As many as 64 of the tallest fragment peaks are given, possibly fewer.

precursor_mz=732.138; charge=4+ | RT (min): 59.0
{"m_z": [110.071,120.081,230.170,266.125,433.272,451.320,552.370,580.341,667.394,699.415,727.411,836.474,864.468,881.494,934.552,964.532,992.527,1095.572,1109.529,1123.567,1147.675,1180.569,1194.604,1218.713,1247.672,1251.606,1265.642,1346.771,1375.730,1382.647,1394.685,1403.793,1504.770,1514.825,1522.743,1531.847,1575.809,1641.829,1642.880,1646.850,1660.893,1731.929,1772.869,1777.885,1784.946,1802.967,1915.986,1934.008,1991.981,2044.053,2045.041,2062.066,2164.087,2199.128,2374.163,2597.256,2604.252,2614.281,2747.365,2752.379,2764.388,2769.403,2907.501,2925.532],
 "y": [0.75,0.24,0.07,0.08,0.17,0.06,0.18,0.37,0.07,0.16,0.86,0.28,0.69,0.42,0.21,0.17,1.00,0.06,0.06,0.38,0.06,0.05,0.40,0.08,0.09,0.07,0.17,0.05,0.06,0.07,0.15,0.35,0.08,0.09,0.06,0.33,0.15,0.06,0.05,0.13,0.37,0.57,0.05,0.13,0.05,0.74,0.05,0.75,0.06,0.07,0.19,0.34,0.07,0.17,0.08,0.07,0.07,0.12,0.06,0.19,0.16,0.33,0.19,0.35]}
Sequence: (+304.21)-QFFHQMAAEQGQAGRPAVDTK(+304.21) [confident, 99%]
Elemental formula: C116[13C]14H203N33[15N]4O37S
Share of listed intensity explained: 80%
From protein: Proline dehydrogenase (Prodh, F1MAR6)
Taxon: Rattus norvegicus
Identified fragments: 110.071: immonium H | 120.081: immonium F | 266.125: internal HQ | 433.272: b1 | 451.320: y1 | 552.370: y2 | 580.341: b2 | 667.394: y3 | 699.415: a3 | 727.411: b3 | 836.474: a4 | 864.468: b4 | 934.552: y6 | 964.532: a5 | 992.527: b5 | 1095.572: a6 | 1123.567: b6 | 1147.675: y8 | 1194.604: b7 | 1218.713: y9 | 1265.642: b8 | 1346.771: y10 | 1394.685: b9 | 1403.793: y11 | 1514.825: y12-NH3 | 1522.743: b10 | 1531.847: y12 | 1642.880: y13-H2O | 1660.893: y13 | 1731.929: y14 | 1784.946: y15-H2O | 1802.967: y15 | 1915.986: y16-H2O | 1934.008: y16 | 1991.981: b15 | 2044.053: y17-H2O | 2045.041: y17-NH3 | 2062.066: y17 | 2199.128: y18 | 2374.163: b19 | 2925.532: p

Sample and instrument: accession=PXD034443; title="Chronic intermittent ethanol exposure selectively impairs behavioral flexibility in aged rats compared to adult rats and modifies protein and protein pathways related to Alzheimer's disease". Origin (species): Rattus norvegicus. Sample conditions: material: hippocampus; time: young adult (8 weeks old at start); tmt mix: ethanol gavage and water gavage rats; fraction: 8. Proteolytic enzyme: trypsin. Instrument of acquisition: Q Exactive HF.